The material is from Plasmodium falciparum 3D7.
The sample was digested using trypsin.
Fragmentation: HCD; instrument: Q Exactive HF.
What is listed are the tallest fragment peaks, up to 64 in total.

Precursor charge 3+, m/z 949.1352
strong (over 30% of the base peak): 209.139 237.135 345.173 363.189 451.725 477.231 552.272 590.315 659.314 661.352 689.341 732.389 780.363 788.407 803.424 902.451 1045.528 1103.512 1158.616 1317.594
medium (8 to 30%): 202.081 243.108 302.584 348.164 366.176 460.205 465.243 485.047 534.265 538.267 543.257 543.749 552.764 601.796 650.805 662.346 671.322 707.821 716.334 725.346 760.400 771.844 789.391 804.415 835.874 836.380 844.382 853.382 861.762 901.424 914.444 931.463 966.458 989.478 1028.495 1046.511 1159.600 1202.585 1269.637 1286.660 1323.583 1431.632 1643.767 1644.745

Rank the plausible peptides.
HVEVSHVNSNVDNQQLNQAAAINSEK
Confidence in the match: 0.99

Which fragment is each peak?
202.08 = internal NS; 209.14 = a2; 237.14 = b2; 243.11 = internal NQ; 345.17 = b6^2; 348.16 = b3-18; 363.19 = y3; 366.18 = b3; 451.73 = b8^2; 460.21 = y4-17; 465.24 = b4; 477.23 = y4; 534.27 = b5-18; 543.26 = b10-18^2; 543.75 = b10-17^2; 552.27 = b5; 590.32 = y5; 601.80 = b11^2; 650.81 = b12-17^2; 659.31 = b12^2; 661.35 = y6; 671.32 = b6-18; 689.34 = b6; 707.82 = b13-17^2; 716.33 = b13^2; 732.39 = y7; 771.84 = b14-17^2; 780.36 = b14^2; 788.41 = b7; 803.42 = y8; 835.87 = b15-17^2; 836.38 = b15-17^2+i; 844.38 = b15^2; 902.45 = b8; 914.44 = y9-17; 989.48 = b9; 1028.50 = y10-17; 1045.53 = y10; 1103.51 = b10; 1158.62 = y11; 1202.59 = b11; 1269.64 = y12-17; 1286.66 = y12; 1317.59 = b12; 1643.77 = y15

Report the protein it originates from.
CHCH domain-containing protein (PF3D7_1234900, Q8I573), residues 86 to 111.

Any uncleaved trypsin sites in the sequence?
Zero missed sites.

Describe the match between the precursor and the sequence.
Calculated m/z: 949.1323; error: +3.1 ppm.